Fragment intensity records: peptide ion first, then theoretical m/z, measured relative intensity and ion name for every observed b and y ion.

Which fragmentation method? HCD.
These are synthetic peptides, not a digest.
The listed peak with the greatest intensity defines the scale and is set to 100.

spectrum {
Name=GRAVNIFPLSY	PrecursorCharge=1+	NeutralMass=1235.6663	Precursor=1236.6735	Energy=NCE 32
mz,I(rel),Ion
214.130,16.0,b2
269.113,13.0,y2
384.235,13.0,b4
479.250,100.0,y4
498.278,33.0,b5
611.362,53.0,b6
626.318,77.0,y5
758.431,84.0,b7
853.445,10.0,y7
968.568,17.0,b9
}

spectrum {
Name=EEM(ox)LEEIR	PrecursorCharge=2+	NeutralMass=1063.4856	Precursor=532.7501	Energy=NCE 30
mz,I(rel),Ion
175.119,31.2,y1
259.092,11.7,b2
288.203,49.3,y2
403.707,14.3,y6++
406.128,7.8,b3
417.246,55.9,y3
546.288,100.0,y4
659.372,92.2,y5
806.408,36.4,y6
}

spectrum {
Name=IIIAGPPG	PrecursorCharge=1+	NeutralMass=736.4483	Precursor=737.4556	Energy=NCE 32
mz,I(rel),Ion
173.092,16.0,y2
227.175,14.0,b2
270.145,100.0,y3
327.166,17.0,y4
340.259,7.0,b3
398.203,4.0,y5
411.297,2.0,b4
468.318,2.0,b5
511.287,4.0,y6
}

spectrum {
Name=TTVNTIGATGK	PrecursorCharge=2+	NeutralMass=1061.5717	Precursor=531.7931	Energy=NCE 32
mz,I(rel),Ion
147.113,8.0,y1
203.103,59.0,b2
204.134,12.0,y2
302.171,3.0,b3
305.182,27.0,y3
376.219,9.0,y4
416.214,5.0,b4
430.745,3.0,y9++
433.241,60.0,y5
517.262,2.0,b5
546.325,37.0,y6
647.372,51.0,y7
761.415,100.0,y8
860.484,71.0,y9
961.531,5.0,y10
}

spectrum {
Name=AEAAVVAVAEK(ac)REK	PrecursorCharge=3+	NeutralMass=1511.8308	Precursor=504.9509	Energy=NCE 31
mz,I(rel),Ion
147.113,3.0,y1
201.087,51.0,b2
272.124,17.0,b3
343.161,4.0,b4
401.725,3.0,y6++
432.257,4.0,y3
451.259,10.0,y7++
486.777,28.0,y8++
536.311,49.0,y9++
541.298,3.0,b6
585.846,30.0,y10++
602.362,9.0,y4
621.364,38.0,y11++
656.883,100.0,y12++
721.404,12.0,y13++
731.405,12.0,y5
802.442,41.0,y6
901.510,30.0,y7
972.547,48.0,y8
1071.616,19.0,y9
1170.684,1.0,y10
}

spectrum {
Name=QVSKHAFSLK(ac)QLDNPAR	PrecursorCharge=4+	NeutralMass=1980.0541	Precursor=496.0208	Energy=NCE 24
mz,I(rel),Ion
172.108,12.0,y3++
175.119,6.0,y1
228.134,5.0,b2
246.156,4.0,y2
286.643,2.0,y5++
326.182,3.0,b6++
343.209,51.0,y3
390.221,28.0,b10+++
399.716,1.0,b7++
407.214,1.0,y7++
432.907,23.0,b11+++
443.233,2.0,b8++
457.252,72.0,y4
470.602,7.0,b12+++
492.267,3.0,y8++
499.775,36.0,b9++
508.944,3.0,b13+++
572.279,100.0,y5
584.827,55.0,b10++
648.857,66.0,b11++
685.363,40.0,y6
705.399,7.0,b12++
762.912,9.0,b13++
798.426,1.0,b7
813.421,14.0,y7
819.934,4.0,b14++
998.542,3.0,b9
}

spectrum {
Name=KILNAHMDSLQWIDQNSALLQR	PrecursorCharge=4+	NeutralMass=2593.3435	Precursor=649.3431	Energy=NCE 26
mz,I(rel),Ion
175.119,11.2,y1
242.186,2.5,b2
303.178,15.0,y2
339.208,6.2,b6++
416.262,25.0,y3
465.262,3.8,y8++
479.915,3.8,b12+++
505.758,7.5,b9++
517.610,3.8,b13+++
529.346,30.0,y4
562.300,11.2,b10++
600.383,30.0,y5
626.329,100.0,b11++
636.653,5.0,b16+++
665.663,7.5,b17+++
687.415,31.2,y6
719.369,70.0,b12++
775.911,16.2,b13++
801.458,26.2,y7
833.424,16.2,b14++
897.454,7.5,b15++
929.516,8.8,y8
1010.509,3.8,b9
1044.543,25.0,y9
1251.651,6.2,b11
}

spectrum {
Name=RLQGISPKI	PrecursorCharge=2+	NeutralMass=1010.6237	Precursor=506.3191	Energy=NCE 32
mz,I(rel),Ion
132.102,2.0,y1
260.197,7.0,y2
270.192,1.0,b2
328.198,7.0,b6++
357.250,17.0,y3
376.724,2.0,b7++
398.251,4.0,b3
440.772,2.0,b8++
444.282,5.0,y4
455.272,7.0,b4
568.357,27.0,b5
655.389,100.0,b6
880.536,5.0,b8
}

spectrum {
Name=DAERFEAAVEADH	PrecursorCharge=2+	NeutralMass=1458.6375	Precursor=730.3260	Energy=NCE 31
mz,I(rel),Ion
156.077,100.0,y1
271.104,35.1,y2
342.141,21.6,y3
445.704,2.7,b8++
471.183,16.2,y4
472.215,5.4,b4
559.759,2.7,b10++
570.252,5.4,y5
572.773,5.4,y10++
641.289,2.7,y6
672.813,21.6,y12++
712.326,8.1,y7
748.326,8.1,b6
819.363,5.4,b7
890.400,16.2,b8
988.437,2.7,y9
989.469,24.3,b9
1118.511,27.0,b10
1189.548,21.6,b11
1304.575,59.5,b12
}

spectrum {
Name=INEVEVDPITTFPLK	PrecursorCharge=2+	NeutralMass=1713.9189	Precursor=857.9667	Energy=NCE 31
mz,I(rel),Ion
147.113,6.0,y1
228.134,61.0,b2
260.197,3.0,y2
357.177,100.0,b3
357.250,45.0,y3
456.245,21.0,b4
458.779,3.0,y8++
504.318,21.0,y4
516.292,1.0,y9++
585.288,12.0,b5
605.366,11.0,y5
684.356,4.0,b6
706.413,18.0,y6
799.383,3.0,b7
819.497,3.0,y7
916.550,91.0,y8
1031.577,55.0,y9
1130.646,42.0,y10
1259.688,65.0,y11
1358.757,25.0,y12
1487.799,12.0,y13
}

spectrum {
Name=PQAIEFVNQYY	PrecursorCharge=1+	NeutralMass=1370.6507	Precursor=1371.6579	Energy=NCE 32
mz,I(rel),Ion
182.081,2.0,y1
226.119,50.0,b2
297.156,100.0,b3
345.145,2.0,y2
410.240,58.0,b4
473.203,2.0,y3
539.282,56.0,b5
587.246,3.0,y4
686.351,63.0,b6
785.419,29.0,b7
833.383,1.0,y6
899.462,14.0,b8
1027.521,14.0,b9
1190.584,3.0,b10
}

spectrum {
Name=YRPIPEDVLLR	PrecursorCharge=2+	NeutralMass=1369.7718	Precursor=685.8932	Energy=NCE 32
mz,I(rel),Ion
175.119,40.0,y1
288.203,3.0,y2
320.172,59.0,b2
401.287,2.0,y3
421.243,7.0,y7++
436.219,3.0,b7++
485.753,5.0,b8++
500.355,61.0,y4
526.311,3.0,y9++
530.309,8.0,b4
542.295,1.0,b9++
598.837,2.0,b10++
604.362,4.0,y10++
615.382,11.0,y5
744.425,1.0,y6
756.404,7.0,b6
841.478,36.0,y7
871.431,50.0,b7
954.562,2.0,y8
970.499,11.0,b8
1051.615,100.0,y9
1083.583,11.0,b9
1196.667,11.0,b10
}